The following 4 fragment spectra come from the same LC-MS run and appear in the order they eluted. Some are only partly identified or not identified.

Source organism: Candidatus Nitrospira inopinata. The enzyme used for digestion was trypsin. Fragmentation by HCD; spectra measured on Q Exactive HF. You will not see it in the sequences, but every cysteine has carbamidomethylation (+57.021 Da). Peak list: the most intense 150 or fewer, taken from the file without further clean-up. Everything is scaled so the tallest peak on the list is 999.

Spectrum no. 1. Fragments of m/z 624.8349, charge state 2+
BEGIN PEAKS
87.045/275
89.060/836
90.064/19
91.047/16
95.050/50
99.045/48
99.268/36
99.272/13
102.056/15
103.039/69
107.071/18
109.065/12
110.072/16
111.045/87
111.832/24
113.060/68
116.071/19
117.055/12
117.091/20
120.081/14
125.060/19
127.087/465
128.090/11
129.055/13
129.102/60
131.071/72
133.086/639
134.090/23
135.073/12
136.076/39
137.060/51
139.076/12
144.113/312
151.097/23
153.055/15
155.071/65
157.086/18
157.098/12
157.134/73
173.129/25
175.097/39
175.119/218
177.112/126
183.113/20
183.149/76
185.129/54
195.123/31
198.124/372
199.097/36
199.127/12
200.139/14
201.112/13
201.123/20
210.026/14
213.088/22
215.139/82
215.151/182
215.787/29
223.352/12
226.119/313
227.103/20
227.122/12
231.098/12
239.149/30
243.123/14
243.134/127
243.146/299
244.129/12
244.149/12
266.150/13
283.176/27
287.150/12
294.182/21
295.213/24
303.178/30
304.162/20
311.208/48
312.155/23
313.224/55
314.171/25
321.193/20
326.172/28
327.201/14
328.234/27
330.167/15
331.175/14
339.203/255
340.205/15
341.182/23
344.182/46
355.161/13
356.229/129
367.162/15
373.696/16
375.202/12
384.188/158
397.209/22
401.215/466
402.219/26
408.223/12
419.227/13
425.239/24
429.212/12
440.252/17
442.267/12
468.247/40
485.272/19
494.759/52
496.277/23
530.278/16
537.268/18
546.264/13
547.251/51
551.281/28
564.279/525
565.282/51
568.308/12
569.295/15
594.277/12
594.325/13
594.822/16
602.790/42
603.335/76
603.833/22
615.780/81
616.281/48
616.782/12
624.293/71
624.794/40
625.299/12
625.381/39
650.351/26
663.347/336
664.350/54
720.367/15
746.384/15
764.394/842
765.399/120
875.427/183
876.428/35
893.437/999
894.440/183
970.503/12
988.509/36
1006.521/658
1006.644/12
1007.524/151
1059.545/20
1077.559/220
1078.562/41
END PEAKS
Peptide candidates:
- K[Carbamyl]AIETVYPER	leaning, 80%
- [Carbamyl]-KAIETVYPER	doubtful, 5%
Organism: Candidatus Nitrospira
Neutral mass: 1247.655 Da
Explained peaks under the best match:
893.437 → y7
764.394 → y6
1006.521 → y8
564.279 → y4
401.215 → y3
663.347 → y5
226.119 → b2-NH3
144.113 → a1
243.146 → b2
339.203 → b3-NH3
1077.559 → y9
175.119 → y1
894.440 → y7 isotope
875.427 → y7-H2O
215.151 → a2
384.188 → y3-NH3
1007.524 → y8 isotope
356.229 → b3
243.134 → int IE
765.399 → y6 isotope
215.139 → int IE-CO
157.134 → int AI-CO
664.350 → y5 isotope
185.129 → int AI
494.759 → y8-H2O++
547.251 → y4-NH3
565.282 → y4 isotope
344.182 → int IET
1078.562 → y9 isotope
468.247 → b4-NH3
136.076 → immonium Y
988.509 → y8-H2O
876.428 → y7-H2O isotope
326.172 → int IET-H2O
328.234 → a3
402.219 → y3 isotope
314.171 → int AIE
173.129 → int TV-CO
312.155 → int ETV-H2O
213.088 → int ET-H2O
201.123 → int TV
1059.545 → y9-H2O
304.162 → y2
183.113 → int TV-H2O
227.103 → int PE
485.272 → b4
530.278 → y9-H2O++
373.696 → y6-H2O++
102.056 → immonium E
746.384 → y6-H2O
340.205 → b3-NH3 isotope
569.295 → b5-NH3
330.167 → int ETV
546.264 → y4-H2O
231.098 → int ET
568.308 → b5-H2O
227.122 → b2-NH3 isotope
244.149 → b2 isotope

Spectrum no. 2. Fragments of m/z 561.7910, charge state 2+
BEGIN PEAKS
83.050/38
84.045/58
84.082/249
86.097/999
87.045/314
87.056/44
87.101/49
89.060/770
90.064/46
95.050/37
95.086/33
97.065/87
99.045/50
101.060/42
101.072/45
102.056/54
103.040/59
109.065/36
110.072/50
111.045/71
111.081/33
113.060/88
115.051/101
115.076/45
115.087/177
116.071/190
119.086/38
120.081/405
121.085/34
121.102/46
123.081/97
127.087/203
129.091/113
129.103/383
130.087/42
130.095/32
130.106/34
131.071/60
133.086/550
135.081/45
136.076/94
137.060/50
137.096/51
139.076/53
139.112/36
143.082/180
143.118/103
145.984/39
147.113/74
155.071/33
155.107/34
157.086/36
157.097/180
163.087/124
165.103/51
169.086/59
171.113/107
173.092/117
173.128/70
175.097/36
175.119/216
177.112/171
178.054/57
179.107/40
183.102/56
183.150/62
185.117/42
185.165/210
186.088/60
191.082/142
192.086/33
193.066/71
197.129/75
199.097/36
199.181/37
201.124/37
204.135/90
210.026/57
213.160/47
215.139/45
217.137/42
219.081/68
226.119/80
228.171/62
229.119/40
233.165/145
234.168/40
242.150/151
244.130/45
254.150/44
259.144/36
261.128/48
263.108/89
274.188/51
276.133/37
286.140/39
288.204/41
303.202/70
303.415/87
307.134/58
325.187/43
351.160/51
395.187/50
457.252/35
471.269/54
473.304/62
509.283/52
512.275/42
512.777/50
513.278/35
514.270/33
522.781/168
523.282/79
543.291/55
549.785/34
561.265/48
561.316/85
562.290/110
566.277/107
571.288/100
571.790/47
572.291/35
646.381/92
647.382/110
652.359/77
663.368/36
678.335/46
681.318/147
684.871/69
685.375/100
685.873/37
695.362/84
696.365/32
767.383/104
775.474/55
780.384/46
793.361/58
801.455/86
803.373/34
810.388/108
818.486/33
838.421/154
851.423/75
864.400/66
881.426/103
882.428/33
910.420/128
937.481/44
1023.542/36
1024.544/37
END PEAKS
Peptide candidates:
- AAVADWYK[Carbamyl]R	tentative, 40%
Neutral mass: 1121.567 Da
Explained peaks:
175.119 → y1
143.082 → b2
115.087 → a2
242.150 → b3
810.388 → y5
881.426 → y6
136.076 → immonium Y
695.362 → y4
864.400 → y6-NH3
793.361 → y5-NH3
509.283 → y3
678.335 → y4-NH3
882.428 → y6 isotope
696.365 → y4 isotope

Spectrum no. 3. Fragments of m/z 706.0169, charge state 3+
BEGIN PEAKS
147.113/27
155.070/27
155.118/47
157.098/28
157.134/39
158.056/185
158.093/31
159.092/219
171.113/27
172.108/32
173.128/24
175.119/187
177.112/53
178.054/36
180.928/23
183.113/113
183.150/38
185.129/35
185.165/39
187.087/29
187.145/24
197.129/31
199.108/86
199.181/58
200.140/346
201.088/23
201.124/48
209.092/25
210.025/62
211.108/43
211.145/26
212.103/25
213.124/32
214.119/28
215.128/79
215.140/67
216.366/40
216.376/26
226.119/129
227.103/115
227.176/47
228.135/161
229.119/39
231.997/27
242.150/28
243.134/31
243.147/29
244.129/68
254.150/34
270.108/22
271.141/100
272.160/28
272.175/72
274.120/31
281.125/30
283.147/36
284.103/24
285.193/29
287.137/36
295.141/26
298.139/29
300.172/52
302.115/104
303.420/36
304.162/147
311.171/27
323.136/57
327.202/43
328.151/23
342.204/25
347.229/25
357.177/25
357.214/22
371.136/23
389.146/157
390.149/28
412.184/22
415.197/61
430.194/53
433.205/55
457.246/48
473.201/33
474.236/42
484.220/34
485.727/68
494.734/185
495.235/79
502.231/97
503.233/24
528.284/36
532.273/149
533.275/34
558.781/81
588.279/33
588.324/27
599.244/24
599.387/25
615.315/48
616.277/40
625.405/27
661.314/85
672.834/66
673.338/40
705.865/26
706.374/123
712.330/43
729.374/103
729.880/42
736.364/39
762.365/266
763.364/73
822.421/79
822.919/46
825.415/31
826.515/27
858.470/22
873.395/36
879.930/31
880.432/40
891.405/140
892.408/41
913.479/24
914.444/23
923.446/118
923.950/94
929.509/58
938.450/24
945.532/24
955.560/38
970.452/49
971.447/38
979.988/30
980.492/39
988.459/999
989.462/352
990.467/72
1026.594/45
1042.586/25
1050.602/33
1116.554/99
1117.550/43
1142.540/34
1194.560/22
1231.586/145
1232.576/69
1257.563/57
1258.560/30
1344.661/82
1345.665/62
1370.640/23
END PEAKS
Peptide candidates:
- [Carbamyl]-NLSDWLLDKPETEVEER	fairly confident, 90%
Mods: carbamylation on the N-terminus
Explained intensity: 65%
Backbone bonds with an ion: 16 of 16
Organism: Candidatus Nitrospira
Neutral mass: 2115.029 Da
Explained peaks:
988.459 → y8
989.462 → y8 isotope
762.365 → y6
159.092 → immonium W
175.119 → y1
494.734 → y8++
158.056 → b1
389.146 → int SDW
532.273 → y4
304.162 → y2
1231.586 → y10
891.405 → y7
923.446 → y15++
227.103 → int PE
183.113 → int LS-H2O
302.115 → int DW
729.374 → y12++
271.141 → b2
1116.554 → y9
502.231 → int LSDW
923.950 → y15++ isotope
199.108 → int PE-CO
661.314 → y5
1344.661 → y11
558.781 → y9++
495.235 → y8++ isotope
822.421 → y13++
763.364 → y6 isotope
272.175 → int WL-CO
990.467 → y8 2nd isotope
244.129 → int DK
485.727 → y8-H2O++
672.834 → y11++
1345.665 → y11 isotope
415.197 → y3-H2O
199.181 → int LL-CO
433.205 → y3
300.172 → int WL
970.452 → y8-H2O
201.124 → int LS
227.176 → int LL
822.919 → y13++ isotope
1117.550 → y9 isotope
729.880 → y12++ isotope
892.408 → y7 isotope
880.432 → y14++ isotope
673.338 → y11++ isotope
229.119 → int LD
980.492 → y16++ isotope
971.447 → y8-H2O isotope
528.284 → int DWLL
287.137 → y2-NH3
873.395 → y7-H2O
533.275 → y4 isotope
473.201 → b4
879.930 → y14++
158.093 → y1-NH3
274.120 → int DW-CO
979.988 → y16++
243.147 → a2
390.149 → int SDW isotope
209.092 → int PE-H2O
342.204 → int LLD
173.128 → int LS-CO
503.233 → int LSDW isotope
371.136 → int SDW-H2O
328.151 → int PET
914.444 → y15-H2O++
357.214 → int LDK

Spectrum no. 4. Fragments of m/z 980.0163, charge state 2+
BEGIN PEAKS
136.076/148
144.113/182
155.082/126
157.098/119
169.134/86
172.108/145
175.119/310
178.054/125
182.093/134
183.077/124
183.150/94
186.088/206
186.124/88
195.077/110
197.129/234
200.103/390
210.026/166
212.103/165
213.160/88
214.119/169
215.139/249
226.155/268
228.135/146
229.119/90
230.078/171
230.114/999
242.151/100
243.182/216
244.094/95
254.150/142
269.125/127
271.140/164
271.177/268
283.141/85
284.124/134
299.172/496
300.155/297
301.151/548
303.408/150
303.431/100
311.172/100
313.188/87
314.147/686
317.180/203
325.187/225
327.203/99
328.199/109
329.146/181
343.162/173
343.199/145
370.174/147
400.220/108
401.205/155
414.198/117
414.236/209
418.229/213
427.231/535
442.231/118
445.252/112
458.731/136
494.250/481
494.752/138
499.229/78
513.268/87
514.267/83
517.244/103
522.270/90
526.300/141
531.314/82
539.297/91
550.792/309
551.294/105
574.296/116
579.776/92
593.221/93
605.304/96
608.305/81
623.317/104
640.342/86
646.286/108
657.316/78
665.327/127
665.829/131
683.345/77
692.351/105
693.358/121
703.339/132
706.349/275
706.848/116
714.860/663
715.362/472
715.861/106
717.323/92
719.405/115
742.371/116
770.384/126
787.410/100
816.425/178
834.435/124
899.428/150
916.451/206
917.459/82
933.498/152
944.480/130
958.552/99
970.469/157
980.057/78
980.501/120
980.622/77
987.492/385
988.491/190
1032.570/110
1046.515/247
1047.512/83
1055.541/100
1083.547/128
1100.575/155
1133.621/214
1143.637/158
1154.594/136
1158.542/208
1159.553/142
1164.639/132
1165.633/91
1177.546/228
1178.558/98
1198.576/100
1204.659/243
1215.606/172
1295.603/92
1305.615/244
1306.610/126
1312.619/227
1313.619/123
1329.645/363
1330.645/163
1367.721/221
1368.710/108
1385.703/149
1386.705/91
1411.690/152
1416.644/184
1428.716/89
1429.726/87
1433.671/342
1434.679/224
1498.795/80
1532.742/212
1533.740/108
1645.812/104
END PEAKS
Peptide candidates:
- [Carbamyl]-KVGPNTFEALDNVLTQAV	leaning, 70%
- K[Carbamyl]VGPNTFEALDNVLTQAV	doubtful, 15%
Organism: Candidatus Nitrospira
Neutral mass: 1958.018 Da
Explained peaks under the best match:
714.860 → b13++
301.151 → int TQA
299.172 → y3-H2O
494.250 → b9++
715.362 → b13++ isotope
987.492 → b9
1329.645 → b12
550.792 → b10++
300.155 → y3-NH3
706.349 → b13-NH3++
271.177 → b2
1312.619 → b12-NH3
325.187 → int LTQ-H2O
243.182 → a2
418.229 → y4
414.236 → int LTQA
916.451 → b8
317.180 → y3
988.491 → b9 isotope
144.113 → a1
329.146 → int DNV
343.162 → int LDN
1215.606 → b11
1330.645 → b12 isotope
970.469 → b9-NH3
401.205 → y4-NH3
1100.575 → b10
1411.690 → b13-NH3
899.428 → b8-NH3
370.174 → int GPNT
172.108 → b1
343.199 → int LTQ
254.150 → b2-NH3
494.752 → b9++ isotope
665.829 → b12++ isotope
1083.547 → b10-NH3
269.125 → int GPN
665.327 → b12++
770.384 → b7-NH3
1313.619 → b12-NH3 isotope
442.231 → int LDNV
414.198 → int ALDN
706.848 → b13-NH3++ isotope
328.199 → b3
400.220 → y4-H2O
715.861 → b13++ 2nd isotope
551.294 → b10++ isotope
623.317 → b6-NH3
1198.576 → b11-NH3
787.410 → b7
311.172 → b3-NH3
327.203 → int NVL
539.297 → b5
522.270 → b5-NH3
1428.716 → b13
1429.726 → b13 isotope
640.342 → b6
283.141 → int TQA-H2O
917.459 → b8 isotope
531.314 → y5
608.305 → b11++